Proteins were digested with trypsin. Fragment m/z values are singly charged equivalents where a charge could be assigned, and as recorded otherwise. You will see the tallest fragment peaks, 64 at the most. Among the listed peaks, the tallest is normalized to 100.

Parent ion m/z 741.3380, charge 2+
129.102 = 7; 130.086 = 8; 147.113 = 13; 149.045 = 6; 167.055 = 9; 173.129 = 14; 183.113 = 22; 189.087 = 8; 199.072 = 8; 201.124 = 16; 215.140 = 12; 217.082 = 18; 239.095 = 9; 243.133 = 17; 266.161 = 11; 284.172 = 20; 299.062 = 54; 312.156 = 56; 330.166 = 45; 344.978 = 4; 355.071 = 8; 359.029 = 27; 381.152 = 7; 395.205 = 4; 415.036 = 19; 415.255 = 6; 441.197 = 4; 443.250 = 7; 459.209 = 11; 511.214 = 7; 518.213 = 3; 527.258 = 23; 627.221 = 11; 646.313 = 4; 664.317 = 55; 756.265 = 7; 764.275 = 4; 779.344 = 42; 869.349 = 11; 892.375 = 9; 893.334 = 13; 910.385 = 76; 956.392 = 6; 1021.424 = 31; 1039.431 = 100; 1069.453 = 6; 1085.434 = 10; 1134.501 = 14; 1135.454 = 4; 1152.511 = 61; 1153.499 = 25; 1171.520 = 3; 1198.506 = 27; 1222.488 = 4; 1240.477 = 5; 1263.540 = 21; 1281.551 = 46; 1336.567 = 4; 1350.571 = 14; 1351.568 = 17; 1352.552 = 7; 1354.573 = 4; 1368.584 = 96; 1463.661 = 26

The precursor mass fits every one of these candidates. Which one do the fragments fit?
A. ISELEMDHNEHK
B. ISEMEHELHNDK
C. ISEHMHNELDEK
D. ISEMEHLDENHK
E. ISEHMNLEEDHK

Option A: ISELEMDHNEHK.

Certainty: almost certain
Peaks accounted for:
y_1	147.113
y_2	284.172
y_4	527.258
y_5	664.317
y_6	779.344
y_7	910.385
y_8	1039.431
y_9	1152.511
y_10	1281.551
y_11	1368.584
b_2	201.124
b_3	330.166
b_4	443.250
b_9	1069.453
b_10	1198.506
y_1-H2O	129.102
y_1-NH3	130.086
y_2-H2O	266.161
y_3-H2O	395.205
y_5-H2O	646.313
y_7-H2O	892.375
y_8-H2O	1021.424
y_8-H2O^2	511.214
y_9-H2O	1134.501
y_10-H2O	1263.540
y_11-H2O	1350.571
y_11-NH3	1351.568
b_2-H2O	183.113
b_3-H2O	312.156
a_2	173.129
a_4	415.255
internal SE-CO	189.087
internal SE-H2O	199.072
internal EL-CO	215.140
internal SE	217.082
internal EL	243.133
internal HNE	381.152
internal SELE	459.209
internal HNEH	518.213